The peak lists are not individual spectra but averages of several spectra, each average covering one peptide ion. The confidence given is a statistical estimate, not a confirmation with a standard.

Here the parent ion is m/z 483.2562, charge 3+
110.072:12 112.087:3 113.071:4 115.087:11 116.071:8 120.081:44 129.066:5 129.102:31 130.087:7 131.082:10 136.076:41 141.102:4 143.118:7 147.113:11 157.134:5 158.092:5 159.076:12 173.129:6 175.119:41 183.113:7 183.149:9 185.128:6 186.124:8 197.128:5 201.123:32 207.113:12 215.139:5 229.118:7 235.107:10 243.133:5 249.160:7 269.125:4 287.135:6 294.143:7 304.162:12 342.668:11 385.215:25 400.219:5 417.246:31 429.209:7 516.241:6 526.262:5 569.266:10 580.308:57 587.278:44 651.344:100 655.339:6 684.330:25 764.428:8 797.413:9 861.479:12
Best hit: ASGKQDPLAYLER (confidence 99%)
Intensity explained: 66%
Backbone bonds with an ion: 8 of 12
Residues the ladder does not order: A1-S2, G3-D6
Fragment annotation:
112.087	imm. R-NH3
131.082	a2+
136.076	imm. Y
157.134	LA-CO internal
158.092	y1-NH3+
159.076	b2+
175.119	y1+
185.128	LA internal
186.124	GK internal
207.113	AY-CO internal
215.139	LE-CO internal
235.107	AY internal
243.133	LE internal
287.135	y2-NH3+
294.143	b6++
304.162	y2+
342.668	b7++
400.219	y3-NH3+
417.246	y3+
429.209	GKQD internal
569.266	b6-H2O+
580.308	y4+
587.278	b6+
651.344	y5+
684.330	b7+
764.428	y6+
797.413	b8+
861.479	y7+

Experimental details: The sample was obtained from Escherichia coli. The fragments were produced by HCD.